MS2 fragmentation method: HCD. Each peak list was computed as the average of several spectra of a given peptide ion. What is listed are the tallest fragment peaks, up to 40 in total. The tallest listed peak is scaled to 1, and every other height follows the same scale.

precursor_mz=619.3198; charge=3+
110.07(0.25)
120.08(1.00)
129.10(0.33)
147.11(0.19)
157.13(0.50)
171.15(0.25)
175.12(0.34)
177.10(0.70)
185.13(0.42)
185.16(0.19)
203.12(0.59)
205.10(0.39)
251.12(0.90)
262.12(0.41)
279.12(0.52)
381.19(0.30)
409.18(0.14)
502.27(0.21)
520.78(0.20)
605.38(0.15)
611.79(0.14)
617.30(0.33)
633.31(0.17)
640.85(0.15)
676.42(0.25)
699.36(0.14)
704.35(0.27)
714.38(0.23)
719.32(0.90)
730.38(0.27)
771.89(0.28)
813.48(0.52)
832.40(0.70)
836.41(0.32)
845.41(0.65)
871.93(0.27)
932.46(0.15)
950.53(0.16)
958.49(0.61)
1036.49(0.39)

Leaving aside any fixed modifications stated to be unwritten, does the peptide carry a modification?
No modifications to list.

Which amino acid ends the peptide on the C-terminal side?
It is arginine (R).

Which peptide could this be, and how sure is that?
LAEDFSDKHHALFLGR
Reliability: confident
Other contenders: -

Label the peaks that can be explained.
immonium F 120.08
y7 813.48
a2 157.13
b2 185.13
y1 175.12
y14(2+) 836.41
int(DKH) 381.19
y13(2+) 771.89
y15(2+) 871.93
y6 676.42
immonium H 110.07
y12(2+) 714.38
y8 950.53
y11(2+) 640.85

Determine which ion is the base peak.
m/z: 120.08 | Ion: immonium F | Description: the immonium ion of phenylalanine